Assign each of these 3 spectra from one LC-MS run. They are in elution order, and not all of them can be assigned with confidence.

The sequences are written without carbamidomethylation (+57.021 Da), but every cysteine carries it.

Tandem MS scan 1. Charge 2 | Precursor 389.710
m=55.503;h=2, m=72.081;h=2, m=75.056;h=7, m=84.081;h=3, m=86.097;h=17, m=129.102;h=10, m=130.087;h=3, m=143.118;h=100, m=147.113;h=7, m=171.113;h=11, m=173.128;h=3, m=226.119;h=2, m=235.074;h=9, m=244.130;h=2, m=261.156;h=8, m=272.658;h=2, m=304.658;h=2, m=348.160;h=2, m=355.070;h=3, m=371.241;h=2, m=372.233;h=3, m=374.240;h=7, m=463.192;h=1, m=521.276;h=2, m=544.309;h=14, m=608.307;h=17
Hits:
  GISM[Oxidation]LNK (confident, 99%)
Intensity explained: 90%
Cleavages seen: 5 of 6
Species: Homo sapiens
Peak labels: 84.081 = imm K-NH3 | 86.097 = imm L/I | 129.102 = y1-H2O | 130.087 = y1-NH3 | 143.118 = a2 | 147.113 = y1 | 171.113 = b2 | 235.074 = int. SM[Oxidation] | 244.130 = y2-NH3 | 261.156 = y2 | 272.658 = y5-CH4SO++ | 304.658 = y5++ | 348.160 = int. ISM[Oxidation] | 374.240 = y3 | 521.276 = y4 | 544.309 = y5-CH4SO | 608.307 = y5

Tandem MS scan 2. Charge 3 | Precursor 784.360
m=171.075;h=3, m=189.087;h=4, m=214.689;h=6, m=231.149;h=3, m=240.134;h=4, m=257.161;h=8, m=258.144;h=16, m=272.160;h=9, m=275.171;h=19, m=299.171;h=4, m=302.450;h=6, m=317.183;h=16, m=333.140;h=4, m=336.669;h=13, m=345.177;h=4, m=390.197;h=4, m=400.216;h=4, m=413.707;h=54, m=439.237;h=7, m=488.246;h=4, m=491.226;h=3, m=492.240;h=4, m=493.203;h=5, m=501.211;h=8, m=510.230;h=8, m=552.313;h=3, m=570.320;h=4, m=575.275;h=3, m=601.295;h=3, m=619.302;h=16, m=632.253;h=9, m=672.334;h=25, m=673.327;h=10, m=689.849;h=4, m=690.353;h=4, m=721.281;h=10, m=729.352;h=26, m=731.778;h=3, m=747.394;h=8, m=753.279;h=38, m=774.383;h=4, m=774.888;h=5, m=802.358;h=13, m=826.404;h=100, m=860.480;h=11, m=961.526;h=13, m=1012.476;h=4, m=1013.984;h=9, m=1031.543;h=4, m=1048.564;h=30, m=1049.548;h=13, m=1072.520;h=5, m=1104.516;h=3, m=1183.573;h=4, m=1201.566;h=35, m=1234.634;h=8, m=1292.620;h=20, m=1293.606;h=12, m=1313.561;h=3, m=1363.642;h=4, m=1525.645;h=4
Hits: not identified
Some peaks fit a peptide that may have been co-isolated: STGSWSTLKTQDQK [z=2] - 189.087 = b2 | 275.171 = y2 | 333.140 = b4 | 390.197 = y3 | 619.302 = y5 | 860.480 = y7 | 961.526 = y8 | 1048.564 = y9 | 1292.620 = b12

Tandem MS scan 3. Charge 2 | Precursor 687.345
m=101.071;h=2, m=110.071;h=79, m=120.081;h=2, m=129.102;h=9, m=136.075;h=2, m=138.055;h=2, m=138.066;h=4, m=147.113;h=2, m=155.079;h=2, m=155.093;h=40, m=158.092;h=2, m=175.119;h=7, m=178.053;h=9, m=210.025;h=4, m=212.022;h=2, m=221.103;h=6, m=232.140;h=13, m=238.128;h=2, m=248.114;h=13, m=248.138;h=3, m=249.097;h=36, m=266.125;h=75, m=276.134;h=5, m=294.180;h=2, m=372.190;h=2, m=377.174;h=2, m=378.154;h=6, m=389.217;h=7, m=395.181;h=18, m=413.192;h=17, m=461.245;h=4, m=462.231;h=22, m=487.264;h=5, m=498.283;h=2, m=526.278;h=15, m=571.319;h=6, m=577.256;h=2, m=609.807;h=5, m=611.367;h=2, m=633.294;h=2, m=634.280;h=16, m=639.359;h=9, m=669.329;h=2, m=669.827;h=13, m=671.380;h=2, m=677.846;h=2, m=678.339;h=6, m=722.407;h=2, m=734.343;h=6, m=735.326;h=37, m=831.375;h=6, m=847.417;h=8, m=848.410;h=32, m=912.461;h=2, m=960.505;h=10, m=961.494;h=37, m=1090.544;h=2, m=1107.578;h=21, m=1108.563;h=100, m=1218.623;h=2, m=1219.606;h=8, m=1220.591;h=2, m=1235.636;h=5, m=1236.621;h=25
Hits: unassigned
Some peaks fit a peptide that may have been co-isolated: HQFLLTGDTQGR [z=2] - 175.119 = y1 | 232.140 = y2 | 266.125 = b2 | 413.192 = b3 | 461.245 = y4 | 526.278 = b4 | 633.294 = y6 | 639.359 = b5 | 734.343 = y7 | 912.461 = b8 | 960.505 = y9 | 1107.578 = y10 | 1235.636 = y11

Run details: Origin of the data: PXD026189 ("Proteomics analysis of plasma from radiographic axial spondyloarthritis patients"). Derived from Homo sapiens. Sample details: material: depleted plasma; time: baseline; treatment: none (pre-treatment); clinical group: axial spondyloarthritis, responder. Protease: trypsin. For these measurements the instrument was Q Exactive HF.